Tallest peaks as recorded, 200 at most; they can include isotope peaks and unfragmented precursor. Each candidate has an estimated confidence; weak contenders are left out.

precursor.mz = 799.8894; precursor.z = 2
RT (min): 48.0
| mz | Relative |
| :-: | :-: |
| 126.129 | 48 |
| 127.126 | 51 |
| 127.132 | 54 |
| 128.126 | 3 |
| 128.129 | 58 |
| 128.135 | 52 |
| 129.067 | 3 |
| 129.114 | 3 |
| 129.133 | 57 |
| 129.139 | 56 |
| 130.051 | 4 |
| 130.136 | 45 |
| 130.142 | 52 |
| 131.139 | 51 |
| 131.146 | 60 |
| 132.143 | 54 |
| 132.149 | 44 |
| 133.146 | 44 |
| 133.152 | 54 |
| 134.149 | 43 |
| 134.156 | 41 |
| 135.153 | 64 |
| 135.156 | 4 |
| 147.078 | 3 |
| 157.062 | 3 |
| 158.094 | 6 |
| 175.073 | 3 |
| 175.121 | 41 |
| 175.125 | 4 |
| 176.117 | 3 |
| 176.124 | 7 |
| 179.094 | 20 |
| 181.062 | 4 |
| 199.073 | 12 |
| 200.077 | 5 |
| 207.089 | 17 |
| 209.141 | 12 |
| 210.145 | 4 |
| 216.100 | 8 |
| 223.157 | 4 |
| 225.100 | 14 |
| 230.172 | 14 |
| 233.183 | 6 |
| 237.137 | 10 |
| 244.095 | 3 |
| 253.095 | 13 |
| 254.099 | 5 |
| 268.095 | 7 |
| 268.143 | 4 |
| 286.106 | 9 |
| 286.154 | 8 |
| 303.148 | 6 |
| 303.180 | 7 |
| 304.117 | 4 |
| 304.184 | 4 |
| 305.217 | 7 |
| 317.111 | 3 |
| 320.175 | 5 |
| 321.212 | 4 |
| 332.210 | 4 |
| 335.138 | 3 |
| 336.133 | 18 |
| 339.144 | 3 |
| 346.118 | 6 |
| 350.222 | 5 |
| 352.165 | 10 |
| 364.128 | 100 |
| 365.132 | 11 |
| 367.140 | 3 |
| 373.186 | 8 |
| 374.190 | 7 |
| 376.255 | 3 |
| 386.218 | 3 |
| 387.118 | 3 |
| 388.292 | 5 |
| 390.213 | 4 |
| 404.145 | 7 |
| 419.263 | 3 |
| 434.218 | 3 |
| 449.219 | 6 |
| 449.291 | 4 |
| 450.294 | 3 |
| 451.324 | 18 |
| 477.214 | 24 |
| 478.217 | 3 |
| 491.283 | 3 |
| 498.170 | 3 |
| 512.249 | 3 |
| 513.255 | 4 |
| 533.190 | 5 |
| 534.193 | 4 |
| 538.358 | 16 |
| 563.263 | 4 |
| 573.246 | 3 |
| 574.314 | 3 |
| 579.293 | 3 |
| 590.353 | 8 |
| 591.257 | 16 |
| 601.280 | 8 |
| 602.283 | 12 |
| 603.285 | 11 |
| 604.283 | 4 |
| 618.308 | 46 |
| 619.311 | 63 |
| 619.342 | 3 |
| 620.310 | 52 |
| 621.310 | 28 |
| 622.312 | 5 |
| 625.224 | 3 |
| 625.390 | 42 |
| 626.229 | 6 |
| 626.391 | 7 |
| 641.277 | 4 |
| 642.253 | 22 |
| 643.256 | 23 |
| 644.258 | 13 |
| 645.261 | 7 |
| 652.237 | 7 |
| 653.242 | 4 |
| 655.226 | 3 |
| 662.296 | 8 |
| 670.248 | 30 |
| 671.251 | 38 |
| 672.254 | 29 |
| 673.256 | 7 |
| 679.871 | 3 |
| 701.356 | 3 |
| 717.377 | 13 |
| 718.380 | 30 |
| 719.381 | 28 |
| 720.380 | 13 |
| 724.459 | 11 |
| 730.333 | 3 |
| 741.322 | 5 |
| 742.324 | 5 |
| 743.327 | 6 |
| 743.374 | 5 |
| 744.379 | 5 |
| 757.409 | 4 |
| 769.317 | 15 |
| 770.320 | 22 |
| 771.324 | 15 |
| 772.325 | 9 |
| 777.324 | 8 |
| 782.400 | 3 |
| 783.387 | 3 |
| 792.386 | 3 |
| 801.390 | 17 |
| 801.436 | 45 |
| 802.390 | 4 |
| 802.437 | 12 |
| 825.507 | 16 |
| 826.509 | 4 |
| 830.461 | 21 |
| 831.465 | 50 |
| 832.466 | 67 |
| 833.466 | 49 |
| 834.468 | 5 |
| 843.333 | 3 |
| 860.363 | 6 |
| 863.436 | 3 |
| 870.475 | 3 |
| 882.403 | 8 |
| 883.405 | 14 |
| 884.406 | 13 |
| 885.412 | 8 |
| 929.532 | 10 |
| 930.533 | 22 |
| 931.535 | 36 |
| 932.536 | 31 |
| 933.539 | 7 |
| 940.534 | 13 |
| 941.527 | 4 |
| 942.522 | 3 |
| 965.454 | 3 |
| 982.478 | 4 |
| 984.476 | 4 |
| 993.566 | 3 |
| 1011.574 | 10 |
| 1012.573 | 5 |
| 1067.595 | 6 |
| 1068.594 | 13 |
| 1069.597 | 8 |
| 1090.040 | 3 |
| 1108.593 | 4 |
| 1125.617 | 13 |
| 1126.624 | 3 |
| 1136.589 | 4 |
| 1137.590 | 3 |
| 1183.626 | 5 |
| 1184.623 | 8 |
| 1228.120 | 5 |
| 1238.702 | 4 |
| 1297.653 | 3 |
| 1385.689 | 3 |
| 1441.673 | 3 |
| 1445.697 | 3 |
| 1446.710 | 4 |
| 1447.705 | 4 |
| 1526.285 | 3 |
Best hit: [+42.0106]-SSSNDHVLVPMSQR
How sure: 99%
Other contenders: n/a
Chemical formula: C65H107N21O24S
Matched intensity: 44%
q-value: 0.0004
Protein: Broad substrate specificity ATP-binding cassette transporter ABCG2 (Abcg2, Q7TMS5)
Residues: 2-15
Residues whose order the peaks leave open: S1-S3, N4-D5, P10-M11
Marked peaks: 175.12 [y1], 303.18 [y2], 390.21 [y3], 618.31 [y5], 717.38 [y6], 830.46 [y7], 929.53 [y8], 304.12 [b3], 533.19 [b5], 670.25 [b6], 769.32 [b7], 882.40 [b8], 158.09 [y1-NH3], 286.15 [y2-NH3], 373.19 [y3-NH3], 601.28 [y5-NH3], 199.07 [b2-H2O], 286.11 [b3-H2O], 652.24 [b6-H2O], 642.25 [a6], 741.32 [a7], 317.11 [SND internal], 350.22 [HVL internal], 352.17 [DHV internal], 367.14 [NDH internal], 404.15 [SSND internal], 449.29 [HVLV internal], 129.11 [imm R], 126.13 [reporter], 127.13 [reporter], 127.13 [reporter], 128.13 [reporter], 128.13 [reporter], 128.14 [reporter], 129.13 [reporter], 129.14 [reporter], 130.14 [reporter], 130.14 [reporter], 131.14 [reporter], 131.15 [reporter], 132.14 [reporter], 132.15 [reporter], 133.15 [reporter], 133.15 [reporter], 134.15 [reporter], 134.16 [reporter], 135.15 [reporter], 135.16 [reporter], 176.12 [y1+i], 534.19 [b5+i], 653.24 [b6-H2O+i]

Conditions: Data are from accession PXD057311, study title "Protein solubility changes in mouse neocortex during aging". Species of origin: Mus musculus. Digest: trypsin. Setup: Orbitrap Exploris 480, HCD.